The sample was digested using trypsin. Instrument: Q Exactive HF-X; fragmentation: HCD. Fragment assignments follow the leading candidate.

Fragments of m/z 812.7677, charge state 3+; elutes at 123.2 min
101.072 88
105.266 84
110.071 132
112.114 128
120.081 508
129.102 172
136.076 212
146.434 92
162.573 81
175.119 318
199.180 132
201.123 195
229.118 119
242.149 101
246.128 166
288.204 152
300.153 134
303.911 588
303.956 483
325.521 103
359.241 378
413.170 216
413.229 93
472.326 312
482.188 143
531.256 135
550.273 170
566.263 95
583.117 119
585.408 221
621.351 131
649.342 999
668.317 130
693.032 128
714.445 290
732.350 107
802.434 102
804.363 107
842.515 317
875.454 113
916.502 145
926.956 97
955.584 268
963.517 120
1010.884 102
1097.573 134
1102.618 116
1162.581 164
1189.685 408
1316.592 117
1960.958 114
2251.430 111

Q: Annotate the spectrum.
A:
- y1, 175.119
- y2, 288.204
- y3, 359.241
- y4, 472.326
- y5, 585.408
- y6, 714.445
- y7, 842.515
- y8, 955.584
- y10, 1189.685
- b5, 550.273
- b6, 649.342
- b10++, 531.256
- b11-NH3++, 566.263
- b14-H2O++, 732.350
- a6, 621.351
- internal LQ, 242.149
- internal PEAD, 413.170
- Imm-Q, 101.072
- Imm-H, 110.071
- Imm-F, 120.081

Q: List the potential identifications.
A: HNLGQVPEADSVSFLQELLALR
Assignment confidence: 0.99